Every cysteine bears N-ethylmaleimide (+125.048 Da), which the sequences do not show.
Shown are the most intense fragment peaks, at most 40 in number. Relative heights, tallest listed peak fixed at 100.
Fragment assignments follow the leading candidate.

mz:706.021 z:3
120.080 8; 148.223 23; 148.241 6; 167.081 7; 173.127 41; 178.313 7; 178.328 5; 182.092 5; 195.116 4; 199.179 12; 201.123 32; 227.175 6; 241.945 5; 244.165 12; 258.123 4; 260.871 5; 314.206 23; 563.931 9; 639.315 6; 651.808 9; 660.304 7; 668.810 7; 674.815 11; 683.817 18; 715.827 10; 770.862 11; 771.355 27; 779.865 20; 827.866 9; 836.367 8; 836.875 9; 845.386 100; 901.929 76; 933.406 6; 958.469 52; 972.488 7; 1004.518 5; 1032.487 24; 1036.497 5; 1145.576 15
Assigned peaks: 845.39 y14^2, 901.93 y15^2, 958.47 y16^2, 173.13 a2, 201.12 b2, 771.36 y13-17^2, 314.21 b3, 779.87 y13^2, 199.18 int. II-28, 770.86 b13-17^2, 715.83 y12^2, 836.88 y14-17^2, 651.81 y11^2, 120.08 F immonium, 972.49 y8, 227.18 int. II, 639.32 y16^3
Possible peptides:
1. SIIIMQQNSEHFEEGVVR (confidence 0.90)
Modified residues: none
Formula: C91H146N26O30S
Calculated monoisotopic mass: 2115.0419 Da
Explained intensity: 68%
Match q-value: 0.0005
Precursor neutral mass: 2115.041 Da
Order taken from the database: S1-I2, N8-E10, H11-R18

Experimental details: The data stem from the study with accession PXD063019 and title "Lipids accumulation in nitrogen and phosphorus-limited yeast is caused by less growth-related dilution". Species in the dataset: Yarrowia lipolytica and Rhodotorula toruloides. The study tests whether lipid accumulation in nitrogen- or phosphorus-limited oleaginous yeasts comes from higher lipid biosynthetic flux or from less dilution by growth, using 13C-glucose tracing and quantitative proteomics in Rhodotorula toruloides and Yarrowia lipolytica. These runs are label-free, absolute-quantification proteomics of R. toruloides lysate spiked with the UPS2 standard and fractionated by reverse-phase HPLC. The sample: strain: IFO0880; material: cells; method: label-free data-dependent acquisition, Orbitrap Fusion Lumos. Protease: trypsin. These are HCD spectra.